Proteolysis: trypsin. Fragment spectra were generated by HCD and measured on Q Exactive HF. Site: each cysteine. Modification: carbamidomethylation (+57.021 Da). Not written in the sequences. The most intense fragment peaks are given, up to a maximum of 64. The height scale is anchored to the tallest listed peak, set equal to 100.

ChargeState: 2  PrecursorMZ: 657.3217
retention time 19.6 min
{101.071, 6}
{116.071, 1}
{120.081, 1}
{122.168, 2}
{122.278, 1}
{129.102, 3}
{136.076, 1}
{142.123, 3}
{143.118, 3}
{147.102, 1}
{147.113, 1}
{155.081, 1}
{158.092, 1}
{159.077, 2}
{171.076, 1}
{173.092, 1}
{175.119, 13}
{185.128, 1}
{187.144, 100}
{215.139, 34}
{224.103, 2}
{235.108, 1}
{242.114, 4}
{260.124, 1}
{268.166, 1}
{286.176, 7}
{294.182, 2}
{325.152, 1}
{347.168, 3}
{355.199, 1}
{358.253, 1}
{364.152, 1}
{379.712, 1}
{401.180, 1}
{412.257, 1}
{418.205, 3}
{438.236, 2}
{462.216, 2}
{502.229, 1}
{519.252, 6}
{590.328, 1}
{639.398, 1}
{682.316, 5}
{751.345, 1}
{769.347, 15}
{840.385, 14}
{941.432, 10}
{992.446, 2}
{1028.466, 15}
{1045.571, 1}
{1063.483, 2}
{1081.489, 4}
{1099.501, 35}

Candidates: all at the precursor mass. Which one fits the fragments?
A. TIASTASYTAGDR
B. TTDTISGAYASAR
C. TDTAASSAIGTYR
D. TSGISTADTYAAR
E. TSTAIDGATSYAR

Option: A; peptide: TIASTASYTAGDR.

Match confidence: secure, 99%
Peak annotations: immonium Y at 136.076 | int. TA-H2O at 155.081 | y1-NH3 at 158.092 | int. AS at 159.077 | int. TA at 173.092 | y1 at 175.119 | int. IA at 185.128 | a2 at 187.144 | b2 at 215.139 | int. AST-H2O at 242.114 | int. AST at 260.124 | b3-H2O at 268.166 | b3 at 286.176 | y3 at 347.168 | b4-H2O at 355.199 | y4-NH3 at 401.180 | y4 at 418.205 | y9-H2O(2+) at 462.216 | y5-NH3 at 502.229 | y5 at 519.252 | y6 at 682.316 | y7 at 769.347 | y8 at 840.385 | y9 at 941.432 | y10 at 1028.466 | y11-H2O at 1081.489 | y11 at 1099.501